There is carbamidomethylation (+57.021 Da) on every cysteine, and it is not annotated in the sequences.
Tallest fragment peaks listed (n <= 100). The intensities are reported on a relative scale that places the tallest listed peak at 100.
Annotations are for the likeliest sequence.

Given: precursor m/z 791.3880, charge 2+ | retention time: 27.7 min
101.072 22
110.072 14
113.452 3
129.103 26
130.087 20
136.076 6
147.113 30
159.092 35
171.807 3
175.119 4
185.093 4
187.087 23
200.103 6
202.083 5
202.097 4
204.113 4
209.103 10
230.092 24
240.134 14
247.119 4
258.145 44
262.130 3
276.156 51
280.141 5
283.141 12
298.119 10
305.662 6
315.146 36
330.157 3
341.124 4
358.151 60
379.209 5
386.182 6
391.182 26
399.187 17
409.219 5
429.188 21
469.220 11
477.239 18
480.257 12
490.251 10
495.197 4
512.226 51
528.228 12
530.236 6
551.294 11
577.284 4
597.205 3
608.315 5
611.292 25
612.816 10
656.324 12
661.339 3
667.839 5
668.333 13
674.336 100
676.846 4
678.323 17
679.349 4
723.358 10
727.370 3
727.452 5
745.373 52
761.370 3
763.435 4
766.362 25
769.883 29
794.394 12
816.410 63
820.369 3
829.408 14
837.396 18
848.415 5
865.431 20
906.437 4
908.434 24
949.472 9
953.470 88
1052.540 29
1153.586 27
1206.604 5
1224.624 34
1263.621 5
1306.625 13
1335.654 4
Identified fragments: {"imm. Q": 101.072, "imm. H": 110.072, "y1-18": 129.103, "y1-17": 130.087, "y1": 147.113, "imm. W": 159.092, "int(PS)": 185.093, "int(QA)": 200.103, "a1": 202.097, "int(HA)": 209.103, "b1": 230.092, "int(AAP)": 240.134, "y2-18": 258.145, "y2": 276.156, "int(HAA)": 280.141, "a2": 330.157, "b2-17": 341.124, "b2": 358.151, "int(VHAA)": 379.209, "y3": 391.182, "int(PSVD)": 399.187, "int(ATVH)": 409.219, "b3": 429.188, "y9^2": 477.239, "y4": 490.251, "b4-18": 512.226, "int(PSVDE)": 528.228, "b4": 530.236, "y5": 577.284, "b5-18": 611.292, "y12^2": 612.816, "y6-18": 656.324, "y13-18^2": 667.839, "y13-17^2": 668.333, "y6": 674.336, "y13^2": 676.846, "y7-18": 727.370, "y7": 745.373, "b6": 766.362, "y8": 816.410, "b7-17": 820.369, "b7": 837.396, "b8": 908.434, "y9": 953.470, "y10": 1052.540, "y11": 1153.586, "y12-18": 1206.604, "y12": 1224.624, "b12": 1306.625, "y13-17": 1335.654}
Suggested sequence: (+43.01)-WQATVHAAPSVDEK, 0.90
Chemical formula: C69H104N20O23 | Theoretical neutral mass: 1580.7583 Da | Error: +2.0 ppm | Matched intensity: 78% | Organism: Mus musculus | Neutral mass: 1580.761 Da | Order not shown by the fragments: none

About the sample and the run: The sample was obtained from Mus musculus. Recorded for this sample: strain: NIH3T3; material: cell lysate; extract: biotinylated 20(S)-hydroxycholesterol probe pulldown. The peptides come from proteins digested with trypsin. Dissociation method: HCD.